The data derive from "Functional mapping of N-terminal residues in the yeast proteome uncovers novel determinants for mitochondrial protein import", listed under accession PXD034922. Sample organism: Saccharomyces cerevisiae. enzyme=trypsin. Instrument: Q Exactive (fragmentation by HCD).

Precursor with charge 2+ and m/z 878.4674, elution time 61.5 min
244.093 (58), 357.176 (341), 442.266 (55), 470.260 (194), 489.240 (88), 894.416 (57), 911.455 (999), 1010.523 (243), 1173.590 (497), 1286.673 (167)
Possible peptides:
#1 LDQLIYVPLPDENAR 90%
Elemental formula: C79H126N20O25; Precursor mass error: -0.0 ppm; Explained intensity: 98%; Backbone bonds with an ion: 6 of 14; Protein: Cell division control protein 48 (CDC48, P25694); Order not shown by the fragments: L1-Q3, P8-D11, E12-R15
Ions assigned: 244.093: int DQ, 357.176: b(3), 442.266: a(4), 470.260: b(4), 489.240: y(4), 911.455: y(8), 1010.523: y(9), 1173.590: y(10), 1286.673: y(11)